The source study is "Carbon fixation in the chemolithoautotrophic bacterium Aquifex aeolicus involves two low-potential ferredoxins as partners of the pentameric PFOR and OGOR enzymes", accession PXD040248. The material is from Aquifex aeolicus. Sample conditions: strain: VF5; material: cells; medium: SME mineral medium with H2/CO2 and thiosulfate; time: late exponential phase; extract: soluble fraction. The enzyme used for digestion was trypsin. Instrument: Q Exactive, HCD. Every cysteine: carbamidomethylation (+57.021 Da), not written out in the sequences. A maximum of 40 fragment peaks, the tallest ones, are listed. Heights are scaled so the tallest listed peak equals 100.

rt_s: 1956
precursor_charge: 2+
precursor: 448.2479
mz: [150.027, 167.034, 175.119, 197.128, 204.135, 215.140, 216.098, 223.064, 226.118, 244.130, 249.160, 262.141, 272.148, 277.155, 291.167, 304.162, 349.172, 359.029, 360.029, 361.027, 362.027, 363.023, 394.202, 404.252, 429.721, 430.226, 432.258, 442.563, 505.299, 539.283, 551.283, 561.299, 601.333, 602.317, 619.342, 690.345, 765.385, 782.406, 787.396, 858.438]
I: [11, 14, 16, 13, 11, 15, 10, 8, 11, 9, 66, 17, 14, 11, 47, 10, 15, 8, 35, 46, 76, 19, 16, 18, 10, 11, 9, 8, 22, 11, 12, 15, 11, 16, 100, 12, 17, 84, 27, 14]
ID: IYNTLSGK (99%)
Precursor mass error: +0.2 ppm | Matched intensity: 49% | Bonds covered: 6 of 7 | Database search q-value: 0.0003 | Protein: Cysteine--tRNA ligase (cysS, O67163) | Protein positions: 5-12 | Protein's organism: Aquifex aeolicus | Observed mass: 894.481 Da
Interpreted peaks: 197.128 internal TL-18 | 204.135 y2 | 215.140 internal TL | 216.098 internal NT | 249.160 a2 | 277.155 b2 | 291.167 y3 | 404.252 y4 | 505.299 y5 | 601.333 y6-18 | 602.317 y6-17 | 619.342 y6 | 765.385 y7-17 | 782.406 y7